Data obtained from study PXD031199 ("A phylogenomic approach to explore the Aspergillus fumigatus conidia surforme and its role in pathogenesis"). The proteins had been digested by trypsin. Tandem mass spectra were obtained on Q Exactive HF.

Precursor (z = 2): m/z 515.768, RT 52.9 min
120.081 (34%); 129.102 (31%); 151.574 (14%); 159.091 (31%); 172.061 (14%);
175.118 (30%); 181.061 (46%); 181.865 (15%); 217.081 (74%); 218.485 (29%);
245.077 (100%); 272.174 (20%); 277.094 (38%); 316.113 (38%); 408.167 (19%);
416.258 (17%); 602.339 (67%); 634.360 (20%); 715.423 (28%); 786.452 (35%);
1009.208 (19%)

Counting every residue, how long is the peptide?
The peptide has 8 residues.

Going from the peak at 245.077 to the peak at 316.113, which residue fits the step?
It works out to 71.036, which fits alanine (A) (residue mass 71.037).

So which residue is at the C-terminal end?
Arginine (R)

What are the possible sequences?
DEALWIQR, 0.99

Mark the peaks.
159.09 → imm. W
175.12 → y1
217.08 → a2
245.08 → b2
316.11 → b3
416.26 → y3
602.34 → y4
715.42 → y5
786.45 → y6

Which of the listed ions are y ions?
y1, y3, y4, y5 and y6.

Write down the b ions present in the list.
b2 and b3.

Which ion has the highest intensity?
m/z 245.077 is labelled b2, which refers to the first 2 residues (DE), charge 1+.